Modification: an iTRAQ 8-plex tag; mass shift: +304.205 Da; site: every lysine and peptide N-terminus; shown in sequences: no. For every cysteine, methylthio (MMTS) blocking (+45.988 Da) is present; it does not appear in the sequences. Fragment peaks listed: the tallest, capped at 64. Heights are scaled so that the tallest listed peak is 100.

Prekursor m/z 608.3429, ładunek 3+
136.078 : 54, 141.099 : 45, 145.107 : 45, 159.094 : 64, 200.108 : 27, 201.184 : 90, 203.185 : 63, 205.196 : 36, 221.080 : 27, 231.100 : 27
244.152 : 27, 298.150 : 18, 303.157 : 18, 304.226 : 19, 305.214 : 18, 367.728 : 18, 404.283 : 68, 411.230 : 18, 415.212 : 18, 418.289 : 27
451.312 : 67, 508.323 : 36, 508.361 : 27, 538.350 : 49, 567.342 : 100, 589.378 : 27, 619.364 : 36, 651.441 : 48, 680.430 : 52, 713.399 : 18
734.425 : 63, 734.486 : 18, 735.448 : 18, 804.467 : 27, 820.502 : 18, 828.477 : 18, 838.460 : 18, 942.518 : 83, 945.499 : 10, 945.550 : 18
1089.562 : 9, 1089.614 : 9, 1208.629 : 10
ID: VYLFDFPEGK - near certain, 98%
Modified residues: only the fixed ones | Calculated mass: 1822.0126 Da | Share of listed intensity explained: 38% | Source protein: Semaphorin-7A (SEMA7A, O75326) | Measured neutral mass: 1822.007 Da
Annotated peaks:
136.078 → immonium Y
305.214 → tag ion
367.728 → y4 2+
404.283 → b1
451.312 → y1
567.342 → b2
619.364 → y3-H2O
680.430 → b3
734.425 → y4
942.518 → b5
1089.614 → b6

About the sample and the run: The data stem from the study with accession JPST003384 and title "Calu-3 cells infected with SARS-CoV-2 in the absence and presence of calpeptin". Taxon: Homo sapiens. Conditions of this sample: strain: Calu-3; material: cells. Protease used: trypsin. Recorded on TripleTOF 5600.